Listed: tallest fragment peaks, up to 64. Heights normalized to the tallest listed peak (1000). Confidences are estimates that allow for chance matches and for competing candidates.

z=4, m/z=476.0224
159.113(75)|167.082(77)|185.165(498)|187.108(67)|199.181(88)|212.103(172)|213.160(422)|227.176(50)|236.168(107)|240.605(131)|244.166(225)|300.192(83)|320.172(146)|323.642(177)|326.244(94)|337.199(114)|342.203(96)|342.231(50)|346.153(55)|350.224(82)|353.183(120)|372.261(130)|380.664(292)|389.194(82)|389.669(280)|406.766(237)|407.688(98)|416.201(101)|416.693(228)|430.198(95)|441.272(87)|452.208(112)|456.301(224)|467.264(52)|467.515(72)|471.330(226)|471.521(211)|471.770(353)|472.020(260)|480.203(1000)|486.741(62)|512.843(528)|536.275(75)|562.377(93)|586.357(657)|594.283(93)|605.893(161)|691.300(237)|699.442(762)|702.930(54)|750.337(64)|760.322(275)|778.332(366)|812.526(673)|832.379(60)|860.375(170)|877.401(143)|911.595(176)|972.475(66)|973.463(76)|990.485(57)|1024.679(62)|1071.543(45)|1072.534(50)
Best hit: RYC[Carbamidomethyl]PNSVLVIIDVKPK 0.99
PTMs: carbamidomethylation on C3
Calculated monoisotopic mass: 1900.0604 Da
Precursor error: +0.0 ppm
Share of listed intensity explained: 89%
Cleavages seen: 12 of 15
Protein match: 26S proteasome non-ATPase regulatory subunit 7 (PSMD7, P51665)
Protein positions: 114-129
Species: Homo sapiens
Neutral mass: 1900.060 Da
Residues the ladder does not order: R1-Y2, P4-N5, P15-K16
Assigned peaks:
159.113(75) [SV-CO internal]|167.082(77) [unassigned]|185.165(498) [VL-CO internal]|187.108(67) [SV internal]|199.181(88) [II-CO internal]|212.103(172) [PN internal]|213.160(422) [VL internal]|227.176(50) [II internal]|236.168(107) [y4^2+]|240.605(131) [b3^2+]|244.166(225) [y2]|300.192(83) [SVL internal]|320.172(146) [b2]|323.642(177) [unassigned]|326.244(94) [LVI internal]|337.199(114) [unassigned]|342.203(96) [IID internal]|342.231(50) [y9^3+]|346.153(55) [b5^2+]|350.224(82) [y6^2+]|353.183(120) [unassigned]|372.261(130) [y3]|380.664(292) [b6-H2O^2+]|389.194(82) [unassigned]|389.669(280) [b6^2+]|406.766(237) [y7^2+]|407.688(98) [unassigned]|416.201(101) [unassigned]|416.693(228) [unassigned]|430.198(95) [b7-H2O^2+]|441.272(87) [VIID internal]|452.208(112) [a3]|456.301(224) [y8^2+]|467.264(52) [unassigned]|467.515(72) [unassigned]|471.330(226) [y4]|471.521(211) [parent-H2O^4+]|471.770(353) [parent-NH3^4+]|472.020(260) [parent-NH3^4+ 13C]|480.203(1000) [b3]|486.741(62) [b8-H2O^2+]|512.843(528) [y9^2+]|536.275(75) [b9-H2O^2+]|562.377(93) [y10^2+]|586.357(657) [y5]|594.283(93) [unassigned]|605.893(161) [y11^2+]|691.300(237) [b5]|699.442(762) [y6]|702.930(54) [y13-NH3^2+]|750.337(64) [a6]|760.322(275) [b6-H2O]|778.332(366) [b6]|812.526(673) [y7]|832.379(60) [unassigned]|860.375(170) [b7-NH3]|877.401(143) [b7]|911.595(176) [y8]|972.475(66) [b8-H2O]|973.463(76) [b8-NH3]|990.485(57) [b8]|1024.679(62) [y9]|1071.543(45) [b9-H2O]|1072.534(50) [b9-NH3]

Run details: Sample species: Homo sapiens. Conditions of this sample: treatment: in situ SDA crosslinking with UV; fraction: SEC fraction 8. Digestion of the proteins employed trypsin. Instrument = Orbitrap Eclipse.